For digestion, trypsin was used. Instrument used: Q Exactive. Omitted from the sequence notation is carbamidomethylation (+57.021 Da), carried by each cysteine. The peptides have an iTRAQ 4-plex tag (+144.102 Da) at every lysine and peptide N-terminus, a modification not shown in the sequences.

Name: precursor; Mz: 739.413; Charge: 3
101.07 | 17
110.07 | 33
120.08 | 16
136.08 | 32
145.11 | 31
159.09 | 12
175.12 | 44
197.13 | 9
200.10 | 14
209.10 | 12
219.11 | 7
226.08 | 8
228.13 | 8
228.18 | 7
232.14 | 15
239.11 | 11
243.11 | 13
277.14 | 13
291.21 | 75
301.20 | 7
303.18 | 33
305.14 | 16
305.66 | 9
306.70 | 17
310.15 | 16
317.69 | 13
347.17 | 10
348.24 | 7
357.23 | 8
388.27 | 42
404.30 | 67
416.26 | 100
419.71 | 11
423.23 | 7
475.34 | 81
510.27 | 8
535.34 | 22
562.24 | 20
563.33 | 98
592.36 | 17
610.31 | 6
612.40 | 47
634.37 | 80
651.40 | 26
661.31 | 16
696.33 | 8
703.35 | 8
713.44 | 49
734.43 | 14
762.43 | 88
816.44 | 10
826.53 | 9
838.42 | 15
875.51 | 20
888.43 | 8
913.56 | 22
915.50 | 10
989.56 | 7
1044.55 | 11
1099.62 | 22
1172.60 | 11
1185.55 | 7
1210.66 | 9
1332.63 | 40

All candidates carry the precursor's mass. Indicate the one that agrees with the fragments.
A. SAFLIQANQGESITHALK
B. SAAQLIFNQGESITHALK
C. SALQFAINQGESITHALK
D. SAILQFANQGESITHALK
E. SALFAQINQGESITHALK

Answer: E

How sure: 0.99
Ion assignments: 101.07 -> immonium Q; 110.07 -> immonium H; 120.08 -> immonium F; 145.11 -> cleaved tag; 200.10 -> internal-AQ; 209.10 -> internal-HA; 219.11 -> internal-FA; 228.13 -> internal-IN; 232.14 -> b1; 239.11 -> internal-TH; 243.11 -> internal-NQ; 291.21 -> y1; 303.18 -> b2; 306.70 -> y4 2+; 310.15 -> internal-THA; 347.17 -> internal-FAQ; 357.23 -> y5 2+; 388.27 -> a3; 404.30 -> y2; 416.26 -> b3; 423.23 -> internal-ITHA; 475.34 -> y3; 535.34 -> a4; 563.33 -> b4; 612.40 -> y4; 634.37 -> b5; 713.44 -> y5; 734.43 -> a6; 762.43 -> b6; 826.53 -> y6; 875.51 -> b7; 913.56 -> y7; 989.56 -> b8; 1099.62 -> y9; 1210.66 -> y10-NH3